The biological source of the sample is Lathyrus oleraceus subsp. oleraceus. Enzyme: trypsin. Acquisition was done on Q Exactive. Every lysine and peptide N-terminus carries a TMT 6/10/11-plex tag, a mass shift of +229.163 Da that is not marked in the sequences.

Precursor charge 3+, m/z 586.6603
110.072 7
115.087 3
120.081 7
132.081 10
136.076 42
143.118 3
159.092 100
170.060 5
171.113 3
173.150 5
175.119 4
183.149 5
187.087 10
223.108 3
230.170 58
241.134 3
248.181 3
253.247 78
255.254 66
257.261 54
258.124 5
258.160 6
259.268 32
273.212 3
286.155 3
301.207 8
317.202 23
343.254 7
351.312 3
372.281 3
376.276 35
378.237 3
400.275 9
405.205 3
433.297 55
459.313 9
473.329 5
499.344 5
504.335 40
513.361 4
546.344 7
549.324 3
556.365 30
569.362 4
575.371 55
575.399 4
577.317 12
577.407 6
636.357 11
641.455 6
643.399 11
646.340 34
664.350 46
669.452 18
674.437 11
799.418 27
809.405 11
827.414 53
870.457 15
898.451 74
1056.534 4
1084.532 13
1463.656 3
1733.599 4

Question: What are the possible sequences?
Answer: SPYSYAWVAAGK [0.99]

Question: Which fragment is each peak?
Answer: 159.092 -> Imm-W, 898.451 -> b6, 230.170 -> whole tag, 575.371 -> y4, 433.297 -> y2, 827.414 -> b5, 664.350 -> b4, 136.076 -> Imm-Y, 504.335 -> y3, 376.276 -> y1, 646.340 -> b4-H2O, 799.418 -> a5, 317.202 -> b1, 870.457 -> a6, 1084.532 -> b7, 577.317 -> b3, 636.357 -> a4, 674.437 -> y5, 809.405 -> b5-H2O, 258.160 -> internal-WV-CO, 258.124 -> internal-AW, 1056.534 -> a7, 549.324 -> a3, 171.113 -> internal-VA, 286.155 -> internal-WV, 143.118 -> internal-VA-CO

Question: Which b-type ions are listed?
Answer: b1, b3, b4, b5, b6 and b7.

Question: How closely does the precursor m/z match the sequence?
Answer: Calculated m/z 586.6591 implies an error of +2.1 ppm.

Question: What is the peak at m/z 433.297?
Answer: At m/z 433.297 the ion is y2, which denotes the last 2 residues (GK), charge 1+.

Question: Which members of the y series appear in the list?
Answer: y1, y2, y3, y4 and y5.